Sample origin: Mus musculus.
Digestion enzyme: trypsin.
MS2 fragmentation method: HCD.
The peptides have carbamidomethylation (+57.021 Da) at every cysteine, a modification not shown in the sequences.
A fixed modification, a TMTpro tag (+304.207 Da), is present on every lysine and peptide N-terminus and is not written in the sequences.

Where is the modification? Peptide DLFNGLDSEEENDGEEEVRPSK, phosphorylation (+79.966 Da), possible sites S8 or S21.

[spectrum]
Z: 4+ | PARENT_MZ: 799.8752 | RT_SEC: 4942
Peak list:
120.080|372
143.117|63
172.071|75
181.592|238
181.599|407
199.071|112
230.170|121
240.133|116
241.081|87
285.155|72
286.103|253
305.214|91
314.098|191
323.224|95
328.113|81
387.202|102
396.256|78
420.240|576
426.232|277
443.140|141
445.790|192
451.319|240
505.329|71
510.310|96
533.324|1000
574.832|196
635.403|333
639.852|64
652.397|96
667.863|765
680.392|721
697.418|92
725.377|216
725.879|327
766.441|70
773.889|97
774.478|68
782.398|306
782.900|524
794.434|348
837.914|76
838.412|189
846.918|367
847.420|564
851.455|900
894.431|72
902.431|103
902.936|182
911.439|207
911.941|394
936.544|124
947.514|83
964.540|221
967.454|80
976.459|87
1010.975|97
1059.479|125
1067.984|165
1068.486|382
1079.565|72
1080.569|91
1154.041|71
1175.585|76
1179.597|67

The peptide is DLFNGLDS(+79.97)EEENDGEEEVRPSK, with the modification on S8. Take y3 at 635.403, y9^2 at 667.863 and y12^2 at 846.918: this evidence fits S8 and not S21.

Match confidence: 0.99
Marked peaks: 533.324 [b2], 851.455 [b5], 667.863 [y9^2], 680.392 [b3], 420.240 [b1], 847.420 [y12^2 M+1], 782.900 [y11^2 M+1], 911.941 [y13^2 M+1], 1068.486 [y16-H3PO4^2 M+1], 120.080 [immonium F], 846.918 [y12^2], 794.434 [b4], 635.403 [y3], 725.879 [y10^2 M+1], 782.398 [y11^2], 451.319 [y1], 964.540 [b6], 725.377 [y10^2], 911.439 [y13^2], 574.832 [y7^2], 445.790 [y5^2], 838.412 [y12-NH3^2], 902.936 [y13-H2O^2 M+1], 1067.984 [y16-H3PO4^2], 936.544 [a6], 902.431 [y13-H2O^2], 773.889 [y11-NH3^2], 652.397 [a3], 510.310 [y6^2], 1080.569 [b7 M+1], 305.214 [intact tag], 947.514 [b6-NH3], 967.454 [y14-NH3^2], 396.256 [y4^2], 837.914 [y12-H2O^2], 172.071 [internal-NG], 1079.565 [b7], 285.155 [internal-NGL], 505.329 [a2], 766.441 [a4], 774.478 [y4-NH3]